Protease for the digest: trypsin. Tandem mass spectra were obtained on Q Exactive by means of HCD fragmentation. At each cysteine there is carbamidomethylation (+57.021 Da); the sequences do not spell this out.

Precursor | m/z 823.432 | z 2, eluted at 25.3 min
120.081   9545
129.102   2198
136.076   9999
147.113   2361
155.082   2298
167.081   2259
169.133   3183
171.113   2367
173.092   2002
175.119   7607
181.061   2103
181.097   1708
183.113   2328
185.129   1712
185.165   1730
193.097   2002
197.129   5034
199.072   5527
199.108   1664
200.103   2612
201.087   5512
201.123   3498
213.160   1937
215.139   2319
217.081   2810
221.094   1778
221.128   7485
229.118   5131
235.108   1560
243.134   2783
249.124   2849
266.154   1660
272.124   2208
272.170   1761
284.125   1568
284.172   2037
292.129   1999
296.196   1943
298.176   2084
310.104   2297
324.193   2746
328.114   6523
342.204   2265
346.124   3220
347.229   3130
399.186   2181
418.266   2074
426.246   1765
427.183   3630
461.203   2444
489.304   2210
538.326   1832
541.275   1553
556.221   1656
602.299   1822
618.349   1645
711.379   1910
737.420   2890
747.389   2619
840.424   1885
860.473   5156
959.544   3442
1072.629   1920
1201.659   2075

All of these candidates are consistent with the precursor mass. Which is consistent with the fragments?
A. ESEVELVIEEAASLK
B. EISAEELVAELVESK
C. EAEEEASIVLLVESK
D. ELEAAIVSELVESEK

Best fit: A

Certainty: confident
Peak assignments: b3-H2O 328.114, b2-H2O 199.072, y8 860.473, b4-H2O 427.183, y9 959.544, b3 346.124, y3 347.229, b2 217.081, internal VEL-H2O 324.193, y7 747.389, y1 147.113, internal VEL 342.204, y5 489.304, internal EAA 272.124, y1-H2O 129.102, y11 1201.659, y4 418.266, y10 1072.629, b5-H2O 556.221, y6 618.349